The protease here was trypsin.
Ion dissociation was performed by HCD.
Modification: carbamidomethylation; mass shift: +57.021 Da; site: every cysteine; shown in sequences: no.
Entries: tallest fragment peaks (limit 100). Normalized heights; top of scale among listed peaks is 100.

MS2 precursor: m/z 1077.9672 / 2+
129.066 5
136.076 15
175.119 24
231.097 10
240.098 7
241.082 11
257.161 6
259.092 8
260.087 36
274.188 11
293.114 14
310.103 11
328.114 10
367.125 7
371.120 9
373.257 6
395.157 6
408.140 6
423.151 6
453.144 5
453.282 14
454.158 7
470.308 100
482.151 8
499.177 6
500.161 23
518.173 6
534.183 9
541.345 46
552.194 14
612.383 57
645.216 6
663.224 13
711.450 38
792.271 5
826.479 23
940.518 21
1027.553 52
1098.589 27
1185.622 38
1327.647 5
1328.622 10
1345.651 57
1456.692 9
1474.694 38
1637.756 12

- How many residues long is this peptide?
  Number of residues: 20.

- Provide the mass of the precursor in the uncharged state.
  Result 2153.920 Da; calc: (m/z − 1.00728) × 2.

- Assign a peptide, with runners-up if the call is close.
  1. EQ(+0.98)SGDYECSASNDVAAPVVR (prob. 0.99)

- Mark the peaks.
  136.08 Imm-Y | 175.12 y(1) | 231.10 a(2) | 241.08 b(2)-H2O | 257.16 y(2)-NH3 | 259.09 b(2) | 260.09 SGD internal | 274.19 y(2) | 293.11 YE internal | 328.11 b(3)-H2O | 373.26 y(3) | 408.14 DYE internal | 423.15 SGDY internal | 453.14 YEC internal | 453.28 y(4)-NH3 | 470.31 y(4) | 500.16 b(5)-H2O | 518.17 b(5) | 541.35 y(5) | 612.38 y(6) | 663.22 b(6)-H2O | 711.45 y(7) | 792.27 b(7)-H2O | 826.48 y(8) | 940.52 y(9) | 1027.55 y(10) | 1098.59 y(11) | 1185.62 y(12) | 1327.65 y(13)-H2O | 1328.62 y(13)-NH3 | 1345.65 y(13) | 1456.69 y(14)-H2O | 1474.69 y(14) | 1637.76 y(15)

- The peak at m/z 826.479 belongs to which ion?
  Peak at m/z 826.479, assigned y(8): the last 8 residues (DVAAPVVR), charge 1+.